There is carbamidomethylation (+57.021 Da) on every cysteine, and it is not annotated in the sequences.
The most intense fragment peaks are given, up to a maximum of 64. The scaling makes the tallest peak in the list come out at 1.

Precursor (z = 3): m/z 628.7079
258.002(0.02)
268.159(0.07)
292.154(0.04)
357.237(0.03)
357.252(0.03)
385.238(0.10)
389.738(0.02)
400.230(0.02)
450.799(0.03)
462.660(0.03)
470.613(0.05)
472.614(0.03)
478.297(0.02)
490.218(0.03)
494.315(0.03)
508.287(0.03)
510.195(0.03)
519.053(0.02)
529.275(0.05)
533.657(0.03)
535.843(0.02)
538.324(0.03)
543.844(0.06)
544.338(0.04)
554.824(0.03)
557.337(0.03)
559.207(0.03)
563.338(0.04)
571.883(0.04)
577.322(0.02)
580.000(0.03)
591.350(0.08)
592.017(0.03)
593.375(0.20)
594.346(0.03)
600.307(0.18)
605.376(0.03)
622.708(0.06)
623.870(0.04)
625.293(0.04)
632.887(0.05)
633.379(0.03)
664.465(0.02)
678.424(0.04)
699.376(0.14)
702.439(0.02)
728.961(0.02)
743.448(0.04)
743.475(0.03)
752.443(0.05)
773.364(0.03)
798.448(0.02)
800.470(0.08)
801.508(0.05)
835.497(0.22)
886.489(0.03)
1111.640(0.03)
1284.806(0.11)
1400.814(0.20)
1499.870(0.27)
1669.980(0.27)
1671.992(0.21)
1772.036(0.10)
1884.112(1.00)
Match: LTAVVHRPLVVVAEGPAR (confidence 99%)
Modified residues: none | Molecular formula: C85H146N26O22 | Error: -4.6 ppm | Share of listed intensity explained: 62% | Backbone bonds with an ion: 9 of 17 | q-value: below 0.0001 | Source protein: PiuB-related membrane protein (CCNA_03616, A0A0H3CDU1) | Measured neutral mass: 1883.102 Da | Order not fixed by the main ion series: L1-T2, A3-V4, H6-L9, G15-R18
Peak annotations: 385.238 b4 | 400.230 y4 | 494.315 b9^2+ | 529.275 y5 | 543.844 b10^2+ | 593.375 b11^2+ | 600.307 y6 | 622.708 precursor-18^3+ | 623.870 y12-17^2+ | 678.424 b13^2+ | 699.376 y7 | 798.448 y8 | 835.497 y16^2+ | 1284.806 b12 | 1400.814 y13 | 1499.870 y14 | 1669.980 y16 | 1884.112 precursor

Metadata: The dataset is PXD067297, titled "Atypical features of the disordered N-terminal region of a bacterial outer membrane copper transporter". Organism of origin: Caulobacter vibrioides NA1000. The sample: strain: NA1000; medium: PYE. The digest was prepared with trypsin. These spectra were measured on timsTOF Pro.